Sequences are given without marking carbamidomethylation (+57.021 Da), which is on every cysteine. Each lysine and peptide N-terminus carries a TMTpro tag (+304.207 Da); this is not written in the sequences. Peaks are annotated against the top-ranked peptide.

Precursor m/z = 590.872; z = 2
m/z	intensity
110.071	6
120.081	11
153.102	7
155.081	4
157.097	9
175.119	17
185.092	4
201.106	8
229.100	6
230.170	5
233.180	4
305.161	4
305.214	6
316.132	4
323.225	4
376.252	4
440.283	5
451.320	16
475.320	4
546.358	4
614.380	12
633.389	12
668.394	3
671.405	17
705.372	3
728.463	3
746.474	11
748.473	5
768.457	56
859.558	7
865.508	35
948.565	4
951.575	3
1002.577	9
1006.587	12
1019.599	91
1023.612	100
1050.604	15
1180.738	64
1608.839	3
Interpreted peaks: y(1) at 175.119, y(6) at 748.473, b(2) at 546.358, b(3) at 633.389, b(4) at 746.474, b(5) at 859.558, y(2)-NH3 at 305.161, b(4)-H2O at 728.463, p at 1180.738, imm. F at 120.081, whole tag at 305.214
Top candidate: QLSILFR (confidence 90%)
Modified residues: only the fixed ones
Elemental formula: C49[13C]7H94N12[15N]2O13
Monoisotopic mass: 1179.7300 Da
Explained intensity: 24%
Bonds covered: 6 of 6
Taxon: Rattus norvegicus
Precursor neutral mass: 1179.729 Da
Order not fixed by the main ion series: none

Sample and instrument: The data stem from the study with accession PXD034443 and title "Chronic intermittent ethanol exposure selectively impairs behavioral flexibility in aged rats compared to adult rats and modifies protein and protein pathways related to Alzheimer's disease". Species sampled: Rattus norvegicus. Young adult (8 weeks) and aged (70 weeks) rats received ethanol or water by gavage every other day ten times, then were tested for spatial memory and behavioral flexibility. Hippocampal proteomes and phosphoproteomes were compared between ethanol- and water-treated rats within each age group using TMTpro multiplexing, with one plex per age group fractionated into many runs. Sample details: material: hippocampus; time: aged (70 weeks old at start); tmt mix: ethanol gavage and water gavage rats; fraction: 20. Protein digestion was performed with trypsin. The mass spectrometer used for acquisition was Q Exactive HF.